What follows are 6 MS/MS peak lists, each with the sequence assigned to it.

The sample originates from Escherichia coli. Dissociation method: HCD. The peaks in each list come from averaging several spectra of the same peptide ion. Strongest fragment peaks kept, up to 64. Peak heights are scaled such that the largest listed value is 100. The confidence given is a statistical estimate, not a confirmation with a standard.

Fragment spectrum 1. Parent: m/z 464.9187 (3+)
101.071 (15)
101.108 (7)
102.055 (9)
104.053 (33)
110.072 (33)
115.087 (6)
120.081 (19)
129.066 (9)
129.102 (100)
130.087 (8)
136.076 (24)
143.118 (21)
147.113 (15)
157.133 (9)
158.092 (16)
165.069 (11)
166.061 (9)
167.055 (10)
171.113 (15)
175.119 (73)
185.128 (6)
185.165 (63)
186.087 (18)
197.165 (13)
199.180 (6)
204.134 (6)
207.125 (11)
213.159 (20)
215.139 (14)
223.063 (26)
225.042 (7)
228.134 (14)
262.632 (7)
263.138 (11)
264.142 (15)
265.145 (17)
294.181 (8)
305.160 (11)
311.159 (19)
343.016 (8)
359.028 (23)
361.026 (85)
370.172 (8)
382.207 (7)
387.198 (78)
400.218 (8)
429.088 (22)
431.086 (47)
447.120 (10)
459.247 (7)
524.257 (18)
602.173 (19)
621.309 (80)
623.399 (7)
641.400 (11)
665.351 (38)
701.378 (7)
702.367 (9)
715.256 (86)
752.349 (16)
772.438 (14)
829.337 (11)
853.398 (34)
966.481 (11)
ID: KLNALTMPHPDR, 0.99
Peak identities:
175.12 → y1
387.20 → y3
524.26 → y4
262.63 → y4++
621.31 → y5
311.16 → y5++
752.35 → y6
853.40 → y7
966.48 → y8
641.40 → b6
772.44 → b7
158.09 → y1-NH3
370.17 → y3-NH3
101.11 → a1
459.25 → parent-NH3+++
400.22 → internal NALT
104.05 → immonium M
110.07 → immonium H

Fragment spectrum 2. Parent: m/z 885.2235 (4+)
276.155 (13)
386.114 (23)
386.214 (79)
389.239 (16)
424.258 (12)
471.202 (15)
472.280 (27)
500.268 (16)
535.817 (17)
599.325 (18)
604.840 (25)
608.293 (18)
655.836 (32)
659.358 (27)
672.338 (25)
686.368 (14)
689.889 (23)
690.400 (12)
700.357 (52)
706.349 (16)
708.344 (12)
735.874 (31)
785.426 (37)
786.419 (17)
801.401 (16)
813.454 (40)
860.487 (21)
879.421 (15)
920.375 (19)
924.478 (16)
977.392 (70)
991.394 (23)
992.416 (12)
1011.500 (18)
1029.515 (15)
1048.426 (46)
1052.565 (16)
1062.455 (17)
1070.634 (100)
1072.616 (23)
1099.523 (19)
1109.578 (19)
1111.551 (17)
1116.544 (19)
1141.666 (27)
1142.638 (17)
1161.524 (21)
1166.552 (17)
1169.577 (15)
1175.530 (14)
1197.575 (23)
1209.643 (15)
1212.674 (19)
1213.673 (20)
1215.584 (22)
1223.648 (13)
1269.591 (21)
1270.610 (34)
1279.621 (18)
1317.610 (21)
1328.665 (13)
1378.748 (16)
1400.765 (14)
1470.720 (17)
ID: LGTEVVSDQQGTIAALLGASPGASTAAPIMLN(deam)LLEK, 0.85; else other, 0.15
Peak identities:
276.16 → y2
389.24 → y3
1142.64 → y10
1213.67 → y11
1212.67 → y25++
500.27 → b5
599.33 → b6
686.37 → b7
801.40 → b8
1215.58 → b12
1328.67 → b13
1470.72 → b15
1197.58 → b12-H2O
472.28 → a5

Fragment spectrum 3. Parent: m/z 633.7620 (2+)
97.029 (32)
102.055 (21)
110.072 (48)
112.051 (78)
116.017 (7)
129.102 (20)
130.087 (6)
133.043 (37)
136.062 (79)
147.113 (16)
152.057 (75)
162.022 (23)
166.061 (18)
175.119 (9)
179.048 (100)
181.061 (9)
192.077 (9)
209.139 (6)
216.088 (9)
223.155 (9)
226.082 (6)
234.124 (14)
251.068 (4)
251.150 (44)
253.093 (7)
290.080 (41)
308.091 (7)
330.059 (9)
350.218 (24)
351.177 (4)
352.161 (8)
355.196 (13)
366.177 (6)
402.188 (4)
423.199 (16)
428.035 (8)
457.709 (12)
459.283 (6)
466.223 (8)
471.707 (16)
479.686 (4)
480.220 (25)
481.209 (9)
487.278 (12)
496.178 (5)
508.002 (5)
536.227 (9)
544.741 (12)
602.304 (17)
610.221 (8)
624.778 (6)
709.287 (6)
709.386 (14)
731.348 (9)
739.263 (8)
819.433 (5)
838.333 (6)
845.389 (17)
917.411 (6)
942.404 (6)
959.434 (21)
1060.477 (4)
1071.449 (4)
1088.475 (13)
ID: LHVHDENNEC(cam), 0.99
Peak identities:
179.05 → y1
308.09 → y2
251.15 → b2
350.22 → b3
487.28 → b4
602.30 → b5
731.35 → b6
366.18 → b6++
845.39 → b7
423.20 → b7++
959.43 → b8
480.22 → b8++
1088.48 → b9
544.74 → b9++
290.08 → y2-H2O
942.40 → b8-NH3
471.71 → b8-NH3++
1071.45 → b9-NH3
536.23 → b9-NH3++
223.16 → a2
459.28 → a4
1060.48 → a9
253.09 → internal HD
352.16 → internal VHD
481.21 → internal VHDE
496.18 → internal HDEN
102.06 → immonium E
110.07 → immonium H
133.04 → immonium C(cam)

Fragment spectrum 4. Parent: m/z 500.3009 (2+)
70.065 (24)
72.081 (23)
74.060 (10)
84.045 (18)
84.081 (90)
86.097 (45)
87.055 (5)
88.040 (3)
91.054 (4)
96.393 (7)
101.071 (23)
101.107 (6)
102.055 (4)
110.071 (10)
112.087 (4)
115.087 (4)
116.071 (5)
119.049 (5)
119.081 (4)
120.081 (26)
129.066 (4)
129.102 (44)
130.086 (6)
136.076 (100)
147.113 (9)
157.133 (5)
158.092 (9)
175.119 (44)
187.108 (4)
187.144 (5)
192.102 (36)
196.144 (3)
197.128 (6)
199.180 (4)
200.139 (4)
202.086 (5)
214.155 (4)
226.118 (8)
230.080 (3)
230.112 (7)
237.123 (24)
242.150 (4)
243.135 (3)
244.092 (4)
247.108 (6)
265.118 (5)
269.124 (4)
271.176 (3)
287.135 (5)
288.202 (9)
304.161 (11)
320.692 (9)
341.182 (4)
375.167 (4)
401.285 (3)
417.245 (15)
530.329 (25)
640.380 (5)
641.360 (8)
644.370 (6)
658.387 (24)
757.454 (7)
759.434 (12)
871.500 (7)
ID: KNLNEIIR, 0.99
Peak identities:
175.12 → y1
288.20 → y2
401.29 → y3
530.33 → y4
644.37 → y5
757.45 → y6
871.50 → y7
158.09 → y1-NH3
271.18 → y2-NH3
226.12 → b2-NH3
101.11 → a1
84.05 → immonium E-H2O
84.08 → immonium K-NH3
86.10 → immonium L/I
87.06 → immonium N
102.06 → immonium E
112.09 → immonium R-NH3

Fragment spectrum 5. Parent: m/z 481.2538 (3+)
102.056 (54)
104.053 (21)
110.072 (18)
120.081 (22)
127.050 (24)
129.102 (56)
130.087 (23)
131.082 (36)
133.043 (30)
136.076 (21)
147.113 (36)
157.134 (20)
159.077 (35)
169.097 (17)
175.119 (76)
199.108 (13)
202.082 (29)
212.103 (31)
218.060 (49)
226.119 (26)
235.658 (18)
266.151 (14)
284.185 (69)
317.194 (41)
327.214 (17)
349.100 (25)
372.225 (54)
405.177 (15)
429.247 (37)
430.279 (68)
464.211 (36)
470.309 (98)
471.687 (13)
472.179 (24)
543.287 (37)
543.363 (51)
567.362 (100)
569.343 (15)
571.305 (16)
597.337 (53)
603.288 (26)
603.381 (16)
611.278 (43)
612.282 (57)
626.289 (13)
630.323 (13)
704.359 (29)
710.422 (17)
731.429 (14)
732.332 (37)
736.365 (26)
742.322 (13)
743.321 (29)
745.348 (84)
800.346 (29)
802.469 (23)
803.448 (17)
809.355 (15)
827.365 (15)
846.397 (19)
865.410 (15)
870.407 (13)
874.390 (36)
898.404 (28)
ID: KSNVPALEAC(cam)PQK, 0.90
Peak identities:
147.11 → y1
372.23 → y3
603.29 → y5
732.33 → y6
429.25 → b4
597.34 → b6
710.42 → b7
129.10 → y1-H2O
130.09 → y1-NH3
199.11 → b2-NH3
569.34 → a6
102.06 → immonium E
133.04 → immonium C(cam)

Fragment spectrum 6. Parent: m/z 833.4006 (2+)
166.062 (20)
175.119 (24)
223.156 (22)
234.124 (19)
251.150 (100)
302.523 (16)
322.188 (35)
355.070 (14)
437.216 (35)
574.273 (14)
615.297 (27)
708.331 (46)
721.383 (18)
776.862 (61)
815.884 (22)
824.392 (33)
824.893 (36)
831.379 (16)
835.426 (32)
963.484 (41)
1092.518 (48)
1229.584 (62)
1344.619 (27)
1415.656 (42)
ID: LHADHEQNASTSTVR, 0.99
Peak identities:
175.12 → y1
721.38 → y7
835.43 → y8
963.48 → y9
1092.52 → y10
1229.58 → y11
615.30 → y11++
1344.62 → y12
1415.66 → y13
708.33 → y13++
776.86 → y14++
251.15 → b2
322.19 → b3
437.22 → b4
574.27 → b5
831.38 → b7
223.16 → a2
824.39 → parent-H2O++
824.89 → parent-NH3++